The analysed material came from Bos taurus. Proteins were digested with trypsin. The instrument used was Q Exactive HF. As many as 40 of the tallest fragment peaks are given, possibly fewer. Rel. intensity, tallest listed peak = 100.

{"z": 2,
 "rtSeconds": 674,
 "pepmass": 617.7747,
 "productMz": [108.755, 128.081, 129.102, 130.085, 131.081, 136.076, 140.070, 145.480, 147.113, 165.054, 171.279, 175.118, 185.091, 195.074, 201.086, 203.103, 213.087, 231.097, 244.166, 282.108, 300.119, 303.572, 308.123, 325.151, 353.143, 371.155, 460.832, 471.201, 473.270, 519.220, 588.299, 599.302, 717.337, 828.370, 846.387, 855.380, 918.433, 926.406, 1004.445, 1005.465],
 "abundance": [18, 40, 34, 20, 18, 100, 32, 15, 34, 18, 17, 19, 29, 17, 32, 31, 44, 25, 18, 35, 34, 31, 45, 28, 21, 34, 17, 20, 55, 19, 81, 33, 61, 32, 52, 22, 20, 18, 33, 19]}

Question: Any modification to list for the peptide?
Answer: Yes, modified as follows: deamidation on N7.

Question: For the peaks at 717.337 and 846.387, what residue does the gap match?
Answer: Observed 129.050, residue mass 129.043, matched to glutamate (E).

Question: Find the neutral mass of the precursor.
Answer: Subtract 1.00728 from the m/z and multiply the result by 2: 1233.535 Da.

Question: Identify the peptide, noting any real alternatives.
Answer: {"ETSAEEN[+0.9840]GPTAK": 0.99}

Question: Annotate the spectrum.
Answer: y6+ at 588.299, y7+ at 717.337, y5+ at 473.270, y8+ at 846.387, b2-H2O+ at 213.087, b4-H2O+ at 371.155, y1+ at 147.113, y1-H2O+ at 129.102, b3-H2O+ at 300.119, y10+ at 1004.445, internal AE at 201.086, y8-H2O+ at 828.370, a2+ at 203.103, b2+ at 231.097, y1-NH3+ at 130.085

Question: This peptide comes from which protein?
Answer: Protein phosphatase 1G (PPM1G, P79126), residues 198 to 209.

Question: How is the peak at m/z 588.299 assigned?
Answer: The signal at m/z 588.299 corresponds to y6+, namely the last 6 residues (NGPTAK), charge 1+.

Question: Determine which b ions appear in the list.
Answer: b2.

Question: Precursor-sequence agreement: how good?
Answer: The error is -1.0 ppm, given a calculated m/z of 617.7753.